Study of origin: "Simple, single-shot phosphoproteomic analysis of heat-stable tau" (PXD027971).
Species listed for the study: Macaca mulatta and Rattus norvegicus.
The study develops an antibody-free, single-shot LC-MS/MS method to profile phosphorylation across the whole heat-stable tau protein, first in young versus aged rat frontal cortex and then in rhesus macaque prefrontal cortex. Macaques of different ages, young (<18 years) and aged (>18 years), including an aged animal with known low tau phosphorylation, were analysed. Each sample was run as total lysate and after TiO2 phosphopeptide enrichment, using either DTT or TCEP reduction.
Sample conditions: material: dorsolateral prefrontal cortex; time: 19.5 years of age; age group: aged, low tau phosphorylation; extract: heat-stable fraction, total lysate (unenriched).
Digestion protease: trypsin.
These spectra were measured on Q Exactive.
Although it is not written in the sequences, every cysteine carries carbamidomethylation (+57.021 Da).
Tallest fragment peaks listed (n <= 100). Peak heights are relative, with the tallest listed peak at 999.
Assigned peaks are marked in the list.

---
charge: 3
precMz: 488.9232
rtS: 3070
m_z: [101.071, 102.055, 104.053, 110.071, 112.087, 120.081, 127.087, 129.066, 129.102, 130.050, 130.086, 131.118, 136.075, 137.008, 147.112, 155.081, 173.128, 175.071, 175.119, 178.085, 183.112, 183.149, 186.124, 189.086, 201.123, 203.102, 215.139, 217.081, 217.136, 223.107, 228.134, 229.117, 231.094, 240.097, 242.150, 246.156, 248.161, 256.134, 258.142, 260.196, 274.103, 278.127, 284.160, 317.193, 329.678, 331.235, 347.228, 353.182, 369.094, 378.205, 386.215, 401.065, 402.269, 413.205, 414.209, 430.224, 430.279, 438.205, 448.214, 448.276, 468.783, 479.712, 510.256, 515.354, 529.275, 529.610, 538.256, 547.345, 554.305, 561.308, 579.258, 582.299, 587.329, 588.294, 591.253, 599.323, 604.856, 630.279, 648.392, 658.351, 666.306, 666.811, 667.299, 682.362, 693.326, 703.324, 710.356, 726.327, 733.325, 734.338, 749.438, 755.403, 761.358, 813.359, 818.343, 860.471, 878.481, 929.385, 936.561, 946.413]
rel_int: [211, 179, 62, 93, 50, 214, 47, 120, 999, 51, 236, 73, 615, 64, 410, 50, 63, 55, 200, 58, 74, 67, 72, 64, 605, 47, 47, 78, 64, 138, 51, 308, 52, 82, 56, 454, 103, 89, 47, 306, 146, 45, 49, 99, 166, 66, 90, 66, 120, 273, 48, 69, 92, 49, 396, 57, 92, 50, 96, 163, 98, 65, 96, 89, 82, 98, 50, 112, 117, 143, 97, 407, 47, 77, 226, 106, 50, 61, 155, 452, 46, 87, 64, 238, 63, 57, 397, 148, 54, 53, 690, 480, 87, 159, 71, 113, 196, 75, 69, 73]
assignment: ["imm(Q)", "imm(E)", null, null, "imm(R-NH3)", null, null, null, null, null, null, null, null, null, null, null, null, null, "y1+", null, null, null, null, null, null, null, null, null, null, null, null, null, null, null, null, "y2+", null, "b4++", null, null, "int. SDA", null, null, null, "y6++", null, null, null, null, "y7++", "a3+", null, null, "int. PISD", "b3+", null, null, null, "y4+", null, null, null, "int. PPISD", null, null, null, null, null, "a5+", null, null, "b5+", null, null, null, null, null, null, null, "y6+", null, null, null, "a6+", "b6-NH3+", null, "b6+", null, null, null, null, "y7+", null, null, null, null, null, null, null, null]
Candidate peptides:
1) RQEPAQPPISDAR (confidence 99%)
Elemental formula: C61H101N21O21; Error: -0.2 ppm; Matched intensity: 31%; Cleavages seen: 8 of 12; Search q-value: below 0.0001; Protein match: Wiskott-Aldrich syndrome protein family member (WASF3, F7DDG6); Protein's organism: Macaca mulatta; Residues whose order the peaks leave open: R1-E3, P8-I9, S10-D11